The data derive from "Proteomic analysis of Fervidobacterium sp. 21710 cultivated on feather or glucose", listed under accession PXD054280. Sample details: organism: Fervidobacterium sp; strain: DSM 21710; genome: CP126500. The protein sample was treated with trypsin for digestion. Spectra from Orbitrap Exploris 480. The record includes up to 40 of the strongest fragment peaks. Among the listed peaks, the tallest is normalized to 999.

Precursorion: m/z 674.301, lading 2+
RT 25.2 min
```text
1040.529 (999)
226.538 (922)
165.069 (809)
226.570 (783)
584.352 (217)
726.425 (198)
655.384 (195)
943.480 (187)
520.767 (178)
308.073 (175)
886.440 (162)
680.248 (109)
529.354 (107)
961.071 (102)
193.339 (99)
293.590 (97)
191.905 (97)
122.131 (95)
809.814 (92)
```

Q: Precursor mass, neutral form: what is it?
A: 1346.587 Da, obtained as 2 × (m/z − 1.00728).

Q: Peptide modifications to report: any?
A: Yes, it is modified: oxidation on M1, carbamidomethylation on C2 and carbamidomethylation on C5.

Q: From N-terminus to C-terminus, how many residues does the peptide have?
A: Its length is 12 residues.

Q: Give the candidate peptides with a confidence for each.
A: M[Oxidation]C[Carbamidomethyl]PGC[Carbamidomethyl]AAPNVVR (confidence 99%)

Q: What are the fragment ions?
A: 584.352 y5; 655.384 y6; 726.425 y7; 886.440 y8; 943.480 y9; 1040.529 y10; 520.767 y10++; 308.073 b2

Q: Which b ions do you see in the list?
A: b2.

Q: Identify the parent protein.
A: Pyruvate ferredoxin oxidoreductase (JM64_08835, A0A172T4X1, Fervidobacterium pennivorans), residues 25 to 36; number of other genes with the same peptide: 3.

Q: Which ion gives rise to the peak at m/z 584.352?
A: You are looking at y5 at m/z 584.352, which corresponds to the last 5 residues (PNVVR), charge 1+.

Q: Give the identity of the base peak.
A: m/z 1040.529 is labelled y10, which refers to the last 10 residues (PGCAAPNVVR), charge 1+.